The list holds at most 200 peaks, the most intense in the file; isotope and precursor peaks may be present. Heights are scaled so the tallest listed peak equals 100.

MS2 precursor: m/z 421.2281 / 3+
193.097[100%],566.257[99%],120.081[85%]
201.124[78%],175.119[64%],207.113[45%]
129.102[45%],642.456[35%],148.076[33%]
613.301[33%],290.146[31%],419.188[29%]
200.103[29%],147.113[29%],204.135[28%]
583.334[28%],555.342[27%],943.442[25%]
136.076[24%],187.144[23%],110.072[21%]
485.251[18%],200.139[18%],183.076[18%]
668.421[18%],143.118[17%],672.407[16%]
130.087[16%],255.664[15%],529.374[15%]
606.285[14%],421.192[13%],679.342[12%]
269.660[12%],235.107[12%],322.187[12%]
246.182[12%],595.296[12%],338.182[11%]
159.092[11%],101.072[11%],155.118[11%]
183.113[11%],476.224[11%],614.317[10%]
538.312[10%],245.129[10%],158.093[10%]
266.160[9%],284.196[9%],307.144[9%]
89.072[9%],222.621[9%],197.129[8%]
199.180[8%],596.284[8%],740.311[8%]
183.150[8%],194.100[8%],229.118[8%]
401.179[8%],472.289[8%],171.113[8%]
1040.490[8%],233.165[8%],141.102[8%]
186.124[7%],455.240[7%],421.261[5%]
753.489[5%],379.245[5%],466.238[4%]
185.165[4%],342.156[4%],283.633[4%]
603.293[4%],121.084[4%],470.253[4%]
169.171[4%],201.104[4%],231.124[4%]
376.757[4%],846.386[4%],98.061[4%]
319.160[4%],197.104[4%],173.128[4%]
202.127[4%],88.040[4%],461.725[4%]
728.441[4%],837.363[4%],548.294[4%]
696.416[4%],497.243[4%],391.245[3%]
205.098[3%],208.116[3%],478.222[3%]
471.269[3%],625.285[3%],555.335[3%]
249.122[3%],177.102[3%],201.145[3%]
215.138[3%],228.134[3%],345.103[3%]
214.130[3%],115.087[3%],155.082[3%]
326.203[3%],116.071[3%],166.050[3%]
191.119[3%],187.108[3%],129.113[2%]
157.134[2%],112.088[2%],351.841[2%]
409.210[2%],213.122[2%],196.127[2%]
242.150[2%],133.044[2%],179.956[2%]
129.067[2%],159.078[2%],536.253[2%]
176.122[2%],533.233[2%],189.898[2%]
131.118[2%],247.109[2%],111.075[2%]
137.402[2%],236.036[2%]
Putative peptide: KHGFLIFEDR - 0.99
Elemental formula: C59H88N16O15
Calculated mass: 1260.6615 Da
Error: +0.8 ppm
Share of listed intensity explained: 29%
Backbone bonds with an ion: 7 of 9
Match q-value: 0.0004
Protein: Orotidine 5'-phosphate decarboxylase (BJF96_g406, A0A2J8CIQ9)
Location: 91-100
Measured neutral mass: 1260.662 Da
Peak identities: 566.257 is y4 | 120.081 is Imm-F | 175.119 is y1 | 290.146 is y2 | 419.188 is y3 | 583.334 is b5 | 555.342 is a5 | 110.072 is Imm-H | 668.421 is a6 | 679.342 is y5 | 158.093 is y1-NH3 | 266.160 is b2 | 401.179 is y3-H2O | 455.240 is internal-HGFL | 342.156 is internal-HGF | 283.633 is y4 2+ | 121.084 is Imm-F isotope | 470.253 is b4 | 88.040 is Imm-D | 696.416 is b6 | 129.113 is Imm-R | 112.088 is Imm-R-NH3 | 176.122 is y1 isotope | 111.075 is Imm-H isotope

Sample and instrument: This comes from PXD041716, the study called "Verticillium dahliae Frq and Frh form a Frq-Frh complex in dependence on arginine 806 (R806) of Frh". Sample source (organism): Verticillium dahliae JR2. Recorded for this sample: strain: JR2; material: mycelium; medium: simulated xylem medium; time: 2 days; extract: GFP pull-down eluate. Digestion: trypsin. Data were collected on Q Exactive HF. Processing: isotope clusters collapsed and converted to charge 1; other peaks left as measured.